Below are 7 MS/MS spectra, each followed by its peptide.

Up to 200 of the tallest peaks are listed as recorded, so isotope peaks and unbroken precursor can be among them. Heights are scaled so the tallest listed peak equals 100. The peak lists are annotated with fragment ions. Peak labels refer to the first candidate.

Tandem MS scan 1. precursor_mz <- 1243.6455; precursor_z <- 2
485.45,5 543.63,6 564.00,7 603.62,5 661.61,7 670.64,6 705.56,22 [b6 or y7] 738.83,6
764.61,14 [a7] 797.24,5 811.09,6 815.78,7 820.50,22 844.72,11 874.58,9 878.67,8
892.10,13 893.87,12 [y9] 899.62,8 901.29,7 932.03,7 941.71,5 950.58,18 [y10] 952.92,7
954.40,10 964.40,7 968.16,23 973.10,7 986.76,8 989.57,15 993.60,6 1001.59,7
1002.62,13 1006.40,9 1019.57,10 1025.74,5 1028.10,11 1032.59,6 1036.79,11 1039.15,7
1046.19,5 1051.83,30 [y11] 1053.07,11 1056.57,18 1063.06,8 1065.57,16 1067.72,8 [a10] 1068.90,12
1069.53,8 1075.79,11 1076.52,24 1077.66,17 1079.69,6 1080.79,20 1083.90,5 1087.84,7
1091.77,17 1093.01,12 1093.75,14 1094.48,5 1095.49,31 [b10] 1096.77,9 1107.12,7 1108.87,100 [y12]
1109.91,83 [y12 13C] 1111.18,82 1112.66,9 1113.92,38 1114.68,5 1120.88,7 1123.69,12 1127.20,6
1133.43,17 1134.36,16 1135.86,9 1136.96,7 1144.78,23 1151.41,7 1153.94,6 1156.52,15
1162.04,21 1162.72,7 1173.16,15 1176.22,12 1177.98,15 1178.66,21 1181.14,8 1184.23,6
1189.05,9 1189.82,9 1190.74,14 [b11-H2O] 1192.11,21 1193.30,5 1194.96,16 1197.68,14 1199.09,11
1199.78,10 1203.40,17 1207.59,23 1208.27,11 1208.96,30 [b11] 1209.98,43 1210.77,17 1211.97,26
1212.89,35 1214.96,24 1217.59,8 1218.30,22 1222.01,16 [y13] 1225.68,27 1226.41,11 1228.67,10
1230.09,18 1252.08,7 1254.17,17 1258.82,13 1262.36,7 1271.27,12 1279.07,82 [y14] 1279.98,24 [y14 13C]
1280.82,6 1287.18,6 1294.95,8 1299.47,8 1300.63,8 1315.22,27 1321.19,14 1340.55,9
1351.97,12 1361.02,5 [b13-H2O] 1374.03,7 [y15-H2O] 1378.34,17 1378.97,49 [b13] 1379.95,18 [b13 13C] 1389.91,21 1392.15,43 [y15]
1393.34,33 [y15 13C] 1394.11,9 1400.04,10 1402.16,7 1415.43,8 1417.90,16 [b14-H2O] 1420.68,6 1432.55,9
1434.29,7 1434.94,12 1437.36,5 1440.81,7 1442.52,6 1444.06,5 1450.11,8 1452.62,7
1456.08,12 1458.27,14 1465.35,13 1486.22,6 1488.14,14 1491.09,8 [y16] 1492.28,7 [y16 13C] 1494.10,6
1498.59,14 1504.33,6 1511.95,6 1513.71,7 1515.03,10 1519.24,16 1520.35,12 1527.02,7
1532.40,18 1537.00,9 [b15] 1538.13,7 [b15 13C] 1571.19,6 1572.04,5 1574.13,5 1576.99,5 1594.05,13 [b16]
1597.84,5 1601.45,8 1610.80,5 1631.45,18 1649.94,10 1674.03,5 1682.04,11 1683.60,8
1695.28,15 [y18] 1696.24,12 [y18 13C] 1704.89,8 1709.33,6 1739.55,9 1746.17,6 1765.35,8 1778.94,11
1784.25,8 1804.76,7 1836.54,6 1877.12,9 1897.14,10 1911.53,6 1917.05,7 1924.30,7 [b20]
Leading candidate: AIEYVESGM[+15.9949]VLGLGTGSTAAFVVAK
Assignment confidence: fairly confident, 90%
Precursor error: -0.4 ppm
Bond coverage: 10 of 24
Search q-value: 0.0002

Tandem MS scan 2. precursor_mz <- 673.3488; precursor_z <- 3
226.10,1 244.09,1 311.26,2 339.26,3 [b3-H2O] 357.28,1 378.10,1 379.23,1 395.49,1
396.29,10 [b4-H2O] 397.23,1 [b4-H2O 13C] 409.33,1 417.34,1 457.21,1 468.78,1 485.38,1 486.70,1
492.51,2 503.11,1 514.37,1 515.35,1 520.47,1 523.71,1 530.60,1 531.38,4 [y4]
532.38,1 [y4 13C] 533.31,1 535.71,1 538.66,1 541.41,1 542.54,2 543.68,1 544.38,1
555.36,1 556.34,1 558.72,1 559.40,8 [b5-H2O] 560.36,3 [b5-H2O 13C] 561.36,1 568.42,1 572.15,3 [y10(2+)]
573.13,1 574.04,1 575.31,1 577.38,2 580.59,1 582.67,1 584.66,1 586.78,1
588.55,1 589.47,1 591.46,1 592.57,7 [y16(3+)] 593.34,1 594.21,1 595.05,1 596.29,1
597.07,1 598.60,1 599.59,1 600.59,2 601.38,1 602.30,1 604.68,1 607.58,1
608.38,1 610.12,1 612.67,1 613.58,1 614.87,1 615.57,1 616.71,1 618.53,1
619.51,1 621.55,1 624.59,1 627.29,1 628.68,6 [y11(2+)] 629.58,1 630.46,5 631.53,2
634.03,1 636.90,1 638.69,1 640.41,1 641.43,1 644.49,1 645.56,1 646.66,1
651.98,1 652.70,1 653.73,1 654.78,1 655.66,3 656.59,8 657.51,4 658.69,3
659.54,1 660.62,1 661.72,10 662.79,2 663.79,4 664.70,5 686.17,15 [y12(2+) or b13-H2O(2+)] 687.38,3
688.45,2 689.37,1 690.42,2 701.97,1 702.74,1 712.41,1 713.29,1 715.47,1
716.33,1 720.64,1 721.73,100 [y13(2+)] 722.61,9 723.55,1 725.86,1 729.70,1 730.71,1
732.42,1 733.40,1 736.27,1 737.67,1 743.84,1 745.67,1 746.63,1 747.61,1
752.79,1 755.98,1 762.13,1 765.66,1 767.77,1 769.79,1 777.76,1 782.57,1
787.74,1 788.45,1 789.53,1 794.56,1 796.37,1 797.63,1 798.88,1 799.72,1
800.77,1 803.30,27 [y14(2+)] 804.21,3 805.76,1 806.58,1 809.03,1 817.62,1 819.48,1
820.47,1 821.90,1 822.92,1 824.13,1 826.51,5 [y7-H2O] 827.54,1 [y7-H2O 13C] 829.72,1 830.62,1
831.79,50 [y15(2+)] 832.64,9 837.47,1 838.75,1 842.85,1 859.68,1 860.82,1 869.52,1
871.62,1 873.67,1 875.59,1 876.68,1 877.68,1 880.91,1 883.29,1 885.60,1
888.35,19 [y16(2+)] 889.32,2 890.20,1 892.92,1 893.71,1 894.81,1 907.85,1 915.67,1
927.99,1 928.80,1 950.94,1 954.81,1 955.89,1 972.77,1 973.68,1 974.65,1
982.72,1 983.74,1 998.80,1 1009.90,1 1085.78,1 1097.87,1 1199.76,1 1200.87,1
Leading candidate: ENLGYADINLADVVNNKR
Assignment confidence: confident, 99%
Precursor error: +0.8 ppm
Bond coverage: 7 of 17
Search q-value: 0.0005

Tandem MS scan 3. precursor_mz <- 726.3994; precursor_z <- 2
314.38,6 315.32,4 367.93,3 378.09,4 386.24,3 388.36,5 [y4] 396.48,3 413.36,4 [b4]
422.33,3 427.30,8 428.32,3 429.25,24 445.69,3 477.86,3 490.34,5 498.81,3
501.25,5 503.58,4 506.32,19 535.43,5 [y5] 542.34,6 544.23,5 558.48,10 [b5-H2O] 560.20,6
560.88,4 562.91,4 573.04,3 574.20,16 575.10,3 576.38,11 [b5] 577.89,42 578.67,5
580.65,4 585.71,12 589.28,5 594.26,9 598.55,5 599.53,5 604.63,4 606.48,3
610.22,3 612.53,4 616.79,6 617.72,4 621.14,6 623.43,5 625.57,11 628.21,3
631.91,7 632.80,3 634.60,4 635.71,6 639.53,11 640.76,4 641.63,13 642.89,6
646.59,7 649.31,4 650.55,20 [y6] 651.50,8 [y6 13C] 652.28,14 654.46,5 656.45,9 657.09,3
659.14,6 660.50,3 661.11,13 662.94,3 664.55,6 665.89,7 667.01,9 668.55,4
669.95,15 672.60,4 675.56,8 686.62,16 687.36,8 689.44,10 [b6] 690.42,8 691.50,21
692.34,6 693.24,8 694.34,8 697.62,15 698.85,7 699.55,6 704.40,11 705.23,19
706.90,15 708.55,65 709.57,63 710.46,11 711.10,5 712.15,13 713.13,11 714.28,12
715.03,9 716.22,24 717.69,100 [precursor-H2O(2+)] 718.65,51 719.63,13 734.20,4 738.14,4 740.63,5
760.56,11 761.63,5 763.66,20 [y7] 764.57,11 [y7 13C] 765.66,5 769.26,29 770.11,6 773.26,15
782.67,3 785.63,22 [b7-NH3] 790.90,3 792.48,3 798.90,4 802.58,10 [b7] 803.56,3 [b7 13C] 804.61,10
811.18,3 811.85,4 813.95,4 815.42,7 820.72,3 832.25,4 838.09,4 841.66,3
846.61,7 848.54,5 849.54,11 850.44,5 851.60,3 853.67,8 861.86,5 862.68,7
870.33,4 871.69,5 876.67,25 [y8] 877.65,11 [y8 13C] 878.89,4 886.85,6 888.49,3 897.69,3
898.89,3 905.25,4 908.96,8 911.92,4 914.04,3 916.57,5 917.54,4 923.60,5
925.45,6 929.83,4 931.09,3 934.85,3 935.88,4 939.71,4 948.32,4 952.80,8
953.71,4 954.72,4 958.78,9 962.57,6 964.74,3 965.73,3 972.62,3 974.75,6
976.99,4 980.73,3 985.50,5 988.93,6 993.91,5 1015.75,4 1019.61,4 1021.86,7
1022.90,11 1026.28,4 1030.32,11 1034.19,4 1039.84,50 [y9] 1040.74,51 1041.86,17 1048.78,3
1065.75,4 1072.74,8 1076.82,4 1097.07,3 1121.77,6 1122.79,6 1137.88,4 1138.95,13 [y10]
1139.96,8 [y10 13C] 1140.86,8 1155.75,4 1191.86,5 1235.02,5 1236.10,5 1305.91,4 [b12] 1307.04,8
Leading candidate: ANQVYIIDFGLAK
Assignment confidence: confident, 99%
Precursor error: +1.5 ppm
Bond coverage: 8 of 12
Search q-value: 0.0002

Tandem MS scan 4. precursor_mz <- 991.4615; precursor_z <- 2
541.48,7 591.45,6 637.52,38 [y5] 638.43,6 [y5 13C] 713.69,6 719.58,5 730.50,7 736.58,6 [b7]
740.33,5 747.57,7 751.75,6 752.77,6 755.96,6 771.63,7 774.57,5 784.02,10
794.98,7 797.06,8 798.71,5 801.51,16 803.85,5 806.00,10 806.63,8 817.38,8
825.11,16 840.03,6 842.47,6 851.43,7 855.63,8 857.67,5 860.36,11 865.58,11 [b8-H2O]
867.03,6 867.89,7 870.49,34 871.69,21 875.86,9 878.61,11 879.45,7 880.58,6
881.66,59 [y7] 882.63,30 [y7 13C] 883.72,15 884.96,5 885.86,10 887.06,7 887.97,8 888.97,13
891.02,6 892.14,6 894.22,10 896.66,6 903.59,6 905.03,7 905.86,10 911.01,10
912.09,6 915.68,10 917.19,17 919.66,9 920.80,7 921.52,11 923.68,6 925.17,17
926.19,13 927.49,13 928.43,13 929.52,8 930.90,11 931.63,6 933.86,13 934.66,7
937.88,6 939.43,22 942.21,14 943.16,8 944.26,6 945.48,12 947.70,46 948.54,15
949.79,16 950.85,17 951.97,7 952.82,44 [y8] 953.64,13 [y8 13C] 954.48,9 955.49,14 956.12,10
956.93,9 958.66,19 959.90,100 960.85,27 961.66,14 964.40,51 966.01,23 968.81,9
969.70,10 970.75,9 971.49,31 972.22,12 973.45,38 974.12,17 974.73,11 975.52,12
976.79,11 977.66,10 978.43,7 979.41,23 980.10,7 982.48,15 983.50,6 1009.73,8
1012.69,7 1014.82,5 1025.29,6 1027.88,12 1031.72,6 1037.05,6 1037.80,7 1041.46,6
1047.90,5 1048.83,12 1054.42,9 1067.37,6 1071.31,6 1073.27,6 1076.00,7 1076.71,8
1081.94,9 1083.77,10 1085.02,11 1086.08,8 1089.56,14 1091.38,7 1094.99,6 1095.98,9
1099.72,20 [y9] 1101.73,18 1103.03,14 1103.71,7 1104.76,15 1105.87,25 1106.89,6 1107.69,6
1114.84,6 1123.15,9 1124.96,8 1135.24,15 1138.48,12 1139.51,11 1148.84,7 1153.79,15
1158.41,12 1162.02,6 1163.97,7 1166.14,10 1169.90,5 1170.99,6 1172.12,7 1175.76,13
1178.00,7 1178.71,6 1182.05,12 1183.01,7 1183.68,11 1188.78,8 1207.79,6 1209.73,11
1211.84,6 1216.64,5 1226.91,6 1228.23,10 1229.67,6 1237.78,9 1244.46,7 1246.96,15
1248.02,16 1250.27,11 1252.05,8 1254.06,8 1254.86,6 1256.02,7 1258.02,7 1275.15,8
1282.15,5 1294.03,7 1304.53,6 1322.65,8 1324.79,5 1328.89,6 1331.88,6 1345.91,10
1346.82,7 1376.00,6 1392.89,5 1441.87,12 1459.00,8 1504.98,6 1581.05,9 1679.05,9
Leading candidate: SGVFSEEFM[+15.9949]APFPHVER
Assignment confidence: confident, 99%
Precursor error: +2.2 ppm
Bond coverage: 5 of 16
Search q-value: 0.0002

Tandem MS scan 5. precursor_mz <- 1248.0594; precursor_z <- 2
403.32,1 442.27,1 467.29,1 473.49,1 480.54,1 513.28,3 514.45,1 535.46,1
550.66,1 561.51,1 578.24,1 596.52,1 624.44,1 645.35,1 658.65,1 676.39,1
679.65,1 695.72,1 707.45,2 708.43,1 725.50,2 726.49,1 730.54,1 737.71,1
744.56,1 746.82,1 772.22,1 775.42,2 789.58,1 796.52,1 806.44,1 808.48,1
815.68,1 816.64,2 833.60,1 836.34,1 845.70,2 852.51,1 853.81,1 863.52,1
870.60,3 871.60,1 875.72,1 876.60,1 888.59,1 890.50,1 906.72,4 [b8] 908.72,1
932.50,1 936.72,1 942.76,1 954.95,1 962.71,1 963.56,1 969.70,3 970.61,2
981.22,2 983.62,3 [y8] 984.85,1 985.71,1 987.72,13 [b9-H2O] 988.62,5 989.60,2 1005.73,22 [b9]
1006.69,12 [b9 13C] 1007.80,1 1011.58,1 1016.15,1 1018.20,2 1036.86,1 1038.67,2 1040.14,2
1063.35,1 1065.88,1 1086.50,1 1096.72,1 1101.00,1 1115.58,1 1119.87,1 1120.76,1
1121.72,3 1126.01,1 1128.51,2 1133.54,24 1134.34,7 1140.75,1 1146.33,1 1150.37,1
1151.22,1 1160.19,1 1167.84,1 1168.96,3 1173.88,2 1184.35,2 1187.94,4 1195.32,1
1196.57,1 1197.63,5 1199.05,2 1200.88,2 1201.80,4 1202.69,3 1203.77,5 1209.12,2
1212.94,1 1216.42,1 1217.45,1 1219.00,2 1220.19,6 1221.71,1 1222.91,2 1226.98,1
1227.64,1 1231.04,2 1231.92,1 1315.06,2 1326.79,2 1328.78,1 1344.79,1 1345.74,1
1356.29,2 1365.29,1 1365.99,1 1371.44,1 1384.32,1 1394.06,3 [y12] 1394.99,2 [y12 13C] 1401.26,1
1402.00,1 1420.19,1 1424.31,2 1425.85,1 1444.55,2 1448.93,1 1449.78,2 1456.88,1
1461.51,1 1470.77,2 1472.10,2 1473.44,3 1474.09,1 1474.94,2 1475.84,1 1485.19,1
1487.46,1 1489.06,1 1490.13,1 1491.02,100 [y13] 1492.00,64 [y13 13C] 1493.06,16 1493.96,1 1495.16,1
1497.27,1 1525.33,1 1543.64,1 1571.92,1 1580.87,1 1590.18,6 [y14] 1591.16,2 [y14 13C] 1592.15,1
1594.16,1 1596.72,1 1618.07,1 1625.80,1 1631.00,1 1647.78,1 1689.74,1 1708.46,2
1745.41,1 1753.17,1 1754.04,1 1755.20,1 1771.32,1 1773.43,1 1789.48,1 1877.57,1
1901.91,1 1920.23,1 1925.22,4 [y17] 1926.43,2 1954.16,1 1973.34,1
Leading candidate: ETPQDGDYVPPEAIEEEATNYK
Assignment confidence: fairly confident, 90%
Precursor error: +0.8 ppm
Bond coverage: 5 of 21
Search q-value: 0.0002

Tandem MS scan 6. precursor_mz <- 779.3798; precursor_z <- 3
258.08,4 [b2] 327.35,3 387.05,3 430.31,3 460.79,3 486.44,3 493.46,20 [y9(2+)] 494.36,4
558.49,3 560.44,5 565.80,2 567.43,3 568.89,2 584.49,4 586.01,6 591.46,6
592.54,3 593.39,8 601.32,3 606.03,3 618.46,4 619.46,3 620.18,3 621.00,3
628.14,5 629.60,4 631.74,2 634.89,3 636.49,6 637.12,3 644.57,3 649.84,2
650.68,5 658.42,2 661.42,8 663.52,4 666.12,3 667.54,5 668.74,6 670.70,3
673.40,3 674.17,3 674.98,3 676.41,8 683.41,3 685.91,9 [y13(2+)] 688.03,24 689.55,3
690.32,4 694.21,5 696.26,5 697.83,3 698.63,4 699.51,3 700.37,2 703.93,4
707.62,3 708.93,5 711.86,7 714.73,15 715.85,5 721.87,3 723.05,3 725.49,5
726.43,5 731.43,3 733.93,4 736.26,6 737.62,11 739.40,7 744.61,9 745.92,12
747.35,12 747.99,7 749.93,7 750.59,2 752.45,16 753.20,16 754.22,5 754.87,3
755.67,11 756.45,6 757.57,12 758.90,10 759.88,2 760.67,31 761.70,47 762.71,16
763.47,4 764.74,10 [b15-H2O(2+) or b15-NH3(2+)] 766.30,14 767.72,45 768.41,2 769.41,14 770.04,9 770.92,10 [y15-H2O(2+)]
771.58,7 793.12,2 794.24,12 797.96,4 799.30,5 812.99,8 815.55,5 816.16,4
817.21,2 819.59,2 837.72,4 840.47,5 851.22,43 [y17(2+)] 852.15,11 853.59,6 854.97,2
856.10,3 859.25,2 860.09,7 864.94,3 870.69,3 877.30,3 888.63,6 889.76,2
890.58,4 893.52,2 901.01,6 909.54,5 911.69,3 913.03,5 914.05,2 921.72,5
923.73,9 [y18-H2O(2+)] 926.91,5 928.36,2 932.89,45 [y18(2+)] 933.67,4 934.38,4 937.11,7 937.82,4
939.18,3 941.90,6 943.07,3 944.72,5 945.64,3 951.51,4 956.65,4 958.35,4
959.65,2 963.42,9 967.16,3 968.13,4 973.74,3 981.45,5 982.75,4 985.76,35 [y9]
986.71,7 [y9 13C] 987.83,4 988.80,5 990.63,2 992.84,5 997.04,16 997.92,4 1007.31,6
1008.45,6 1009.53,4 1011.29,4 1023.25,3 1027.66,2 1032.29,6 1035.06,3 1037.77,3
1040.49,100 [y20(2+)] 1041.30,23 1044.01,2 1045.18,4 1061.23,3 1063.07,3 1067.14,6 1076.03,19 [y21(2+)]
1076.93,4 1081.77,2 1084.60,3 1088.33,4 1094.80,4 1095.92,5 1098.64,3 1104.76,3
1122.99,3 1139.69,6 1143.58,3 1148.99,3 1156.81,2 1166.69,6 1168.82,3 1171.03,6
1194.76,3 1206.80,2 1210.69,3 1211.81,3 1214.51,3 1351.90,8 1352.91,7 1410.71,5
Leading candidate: WASQYAASTAEGKPPAEPSM[+15.9949]LK
Assignment confidence: confident, 99%
Precursor error: +0.9 ppm
Bond coverage: 6 of 21
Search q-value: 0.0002

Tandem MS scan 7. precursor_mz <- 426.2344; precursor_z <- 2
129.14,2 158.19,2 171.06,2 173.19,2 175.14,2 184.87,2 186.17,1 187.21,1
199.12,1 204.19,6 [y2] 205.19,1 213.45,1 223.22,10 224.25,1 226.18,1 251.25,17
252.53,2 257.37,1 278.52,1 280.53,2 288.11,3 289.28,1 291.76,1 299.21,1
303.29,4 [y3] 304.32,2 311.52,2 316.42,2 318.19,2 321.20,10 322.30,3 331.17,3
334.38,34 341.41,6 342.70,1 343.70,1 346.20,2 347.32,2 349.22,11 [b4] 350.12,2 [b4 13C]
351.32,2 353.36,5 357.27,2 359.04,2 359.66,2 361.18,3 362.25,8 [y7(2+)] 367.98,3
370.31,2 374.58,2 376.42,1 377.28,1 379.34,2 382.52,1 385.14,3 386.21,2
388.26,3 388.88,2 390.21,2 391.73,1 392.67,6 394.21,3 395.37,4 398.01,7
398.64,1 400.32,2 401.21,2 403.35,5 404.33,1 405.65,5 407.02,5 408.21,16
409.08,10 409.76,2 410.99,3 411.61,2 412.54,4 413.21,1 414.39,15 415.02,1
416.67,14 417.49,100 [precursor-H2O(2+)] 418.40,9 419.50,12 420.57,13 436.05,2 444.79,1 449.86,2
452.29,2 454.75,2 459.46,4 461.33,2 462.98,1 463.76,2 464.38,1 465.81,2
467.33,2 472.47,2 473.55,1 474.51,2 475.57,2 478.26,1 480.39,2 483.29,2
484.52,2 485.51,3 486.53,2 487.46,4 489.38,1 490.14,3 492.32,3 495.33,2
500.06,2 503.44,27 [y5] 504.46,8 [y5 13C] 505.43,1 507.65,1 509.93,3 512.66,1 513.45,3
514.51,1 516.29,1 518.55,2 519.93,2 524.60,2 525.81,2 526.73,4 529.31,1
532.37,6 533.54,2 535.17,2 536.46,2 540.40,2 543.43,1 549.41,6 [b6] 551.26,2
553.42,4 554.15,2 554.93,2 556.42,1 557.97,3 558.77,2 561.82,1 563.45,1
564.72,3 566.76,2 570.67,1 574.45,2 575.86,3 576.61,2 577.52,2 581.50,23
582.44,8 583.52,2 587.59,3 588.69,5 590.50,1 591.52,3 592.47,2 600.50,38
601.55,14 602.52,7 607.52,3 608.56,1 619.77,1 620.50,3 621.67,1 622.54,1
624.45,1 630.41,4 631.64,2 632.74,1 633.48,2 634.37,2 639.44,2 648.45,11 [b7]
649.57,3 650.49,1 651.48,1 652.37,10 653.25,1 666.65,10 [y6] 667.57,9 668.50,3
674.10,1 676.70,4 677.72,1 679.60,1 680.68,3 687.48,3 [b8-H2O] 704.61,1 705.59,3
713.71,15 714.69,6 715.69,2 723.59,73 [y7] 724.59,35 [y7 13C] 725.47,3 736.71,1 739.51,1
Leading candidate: GAGYSLVGK
Assignment confidence: confident, 99%
Precursor error: -0.7 ppm
Bond coverage: 5 of 8
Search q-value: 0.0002

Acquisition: Species: Selaginella moellendorffii. Digestion of the proteins employed trypsin. MS/MS acquired on Orbitrap Fusion Lumos. Fragments were measured at unit resolution, so match them within 0.5 m/z.